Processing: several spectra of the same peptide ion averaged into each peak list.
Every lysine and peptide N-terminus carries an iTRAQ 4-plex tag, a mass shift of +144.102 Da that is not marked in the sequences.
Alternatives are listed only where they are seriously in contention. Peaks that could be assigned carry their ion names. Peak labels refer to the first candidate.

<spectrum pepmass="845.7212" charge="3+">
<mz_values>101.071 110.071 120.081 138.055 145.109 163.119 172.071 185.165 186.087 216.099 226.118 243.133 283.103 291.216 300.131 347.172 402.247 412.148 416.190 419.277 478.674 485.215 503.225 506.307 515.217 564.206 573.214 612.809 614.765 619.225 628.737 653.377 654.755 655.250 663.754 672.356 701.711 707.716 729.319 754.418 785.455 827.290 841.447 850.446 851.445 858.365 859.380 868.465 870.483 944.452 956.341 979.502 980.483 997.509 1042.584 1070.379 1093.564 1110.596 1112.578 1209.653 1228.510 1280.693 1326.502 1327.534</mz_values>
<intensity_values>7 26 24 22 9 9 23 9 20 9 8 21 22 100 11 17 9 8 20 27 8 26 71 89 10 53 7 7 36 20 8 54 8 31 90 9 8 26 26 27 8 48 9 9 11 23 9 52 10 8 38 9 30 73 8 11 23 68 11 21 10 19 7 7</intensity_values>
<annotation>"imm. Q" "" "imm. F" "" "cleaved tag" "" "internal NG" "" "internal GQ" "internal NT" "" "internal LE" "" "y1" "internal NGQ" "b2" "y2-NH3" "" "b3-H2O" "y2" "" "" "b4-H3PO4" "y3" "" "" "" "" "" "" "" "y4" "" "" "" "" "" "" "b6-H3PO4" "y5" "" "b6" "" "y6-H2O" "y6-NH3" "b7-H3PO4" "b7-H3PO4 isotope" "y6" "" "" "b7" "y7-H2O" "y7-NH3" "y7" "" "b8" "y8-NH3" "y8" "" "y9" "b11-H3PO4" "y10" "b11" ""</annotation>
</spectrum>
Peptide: SDSS(ph)PEENGQAVLENTFSQK, low, 60% or SDS(ph)SPEENGQAVLENTFSQK, low, 40%

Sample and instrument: The sample was taken from Mus musculus. Fragmentation = HCD.